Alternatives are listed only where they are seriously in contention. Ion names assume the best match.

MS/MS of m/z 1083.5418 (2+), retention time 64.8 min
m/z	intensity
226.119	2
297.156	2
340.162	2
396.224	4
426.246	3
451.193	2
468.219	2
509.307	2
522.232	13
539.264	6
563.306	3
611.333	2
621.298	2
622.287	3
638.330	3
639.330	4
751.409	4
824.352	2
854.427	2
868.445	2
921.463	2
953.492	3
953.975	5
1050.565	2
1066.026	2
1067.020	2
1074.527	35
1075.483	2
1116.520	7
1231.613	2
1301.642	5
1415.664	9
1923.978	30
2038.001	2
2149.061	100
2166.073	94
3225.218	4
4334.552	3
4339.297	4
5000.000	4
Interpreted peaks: internal PQA 297.156, b3 340.162, internal PQAV 396.224, y4 426.246, b4-NH3 451.193, b4 468.219, internal PQAVI 509.307, b5-NH3 522.232, b5 539.264, y5 563.306, b6-NH3 621.298, b6 638.330, b7 751.409, y7 854.427, y17-H2O²⁺ 953.492, y17-NH3²⁺ 953.975, b10 1050.565, p-H2O²⁺ 1074.527, y9 1116.520, y12 1415.664, y17 1923.978, y18 2038.001, p 2166.073
Candidate: QNPQAVIDALDFYQHAAHK
Match probability: 99%
PTMs: none
Cleavages seen: 11 of 18
Precursor neutral mass: 2165.069 Da
Residues whose order the peaks leave open: D8-L10, D11-F12, Y13-Q14, A16-K19

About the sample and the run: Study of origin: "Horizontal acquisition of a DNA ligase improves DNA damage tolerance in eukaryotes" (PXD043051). The analysed material came from Adineta vaga. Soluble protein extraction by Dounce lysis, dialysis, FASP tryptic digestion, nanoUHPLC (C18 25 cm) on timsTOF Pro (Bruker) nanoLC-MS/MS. Proteins were subjected to digestion with trypsin. Instrument: timsTOF Pro.